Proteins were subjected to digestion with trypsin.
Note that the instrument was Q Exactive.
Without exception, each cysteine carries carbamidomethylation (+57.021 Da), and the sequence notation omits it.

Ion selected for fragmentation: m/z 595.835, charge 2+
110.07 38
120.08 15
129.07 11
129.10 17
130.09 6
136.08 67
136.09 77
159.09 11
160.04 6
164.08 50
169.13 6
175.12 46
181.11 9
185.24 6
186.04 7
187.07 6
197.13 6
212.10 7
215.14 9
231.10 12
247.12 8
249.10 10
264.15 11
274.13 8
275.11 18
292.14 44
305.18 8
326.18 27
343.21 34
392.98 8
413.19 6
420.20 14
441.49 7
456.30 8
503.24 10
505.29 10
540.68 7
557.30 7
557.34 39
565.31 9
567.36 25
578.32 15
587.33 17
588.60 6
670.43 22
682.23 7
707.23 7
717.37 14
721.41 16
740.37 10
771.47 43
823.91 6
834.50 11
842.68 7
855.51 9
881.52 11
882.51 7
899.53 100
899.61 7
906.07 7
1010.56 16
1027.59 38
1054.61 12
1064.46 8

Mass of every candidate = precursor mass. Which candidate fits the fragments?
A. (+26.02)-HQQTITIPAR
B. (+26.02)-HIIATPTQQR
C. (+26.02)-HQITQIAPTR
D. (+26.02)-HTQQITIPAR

A. Matched b and y ions by option: 11 for A, 3 for B, 7 for C and 7 for D.

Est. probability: 0.90
Fragment annotation: 175.12 is y1; 343.21 is y3; 456.30 is y4; 557.34 is y5; 670.43 is y6; 771.47 is y7; 899.53 is y8; 1027.59 is y9; 164.08 is b1; 292.14 is b2; 420.20 is b3; 326.18 is y3-NH3; 881.52 is y8-H2O; 882.51 is y8-NH3; 1010.56 is y9-NH3; 505.29 is y9-H2O++; 274.13 is b2-H2O; 275.11 is b2-NH3; 503.24 is b4-H2O; 717.37 is b6-H2O; 136.09 is a1; 264.15 is a2; 587.33 is precursor-NH3++; 197.13 is internal TI-H2O; 215.14 is internal TI; 110.07 is H immonium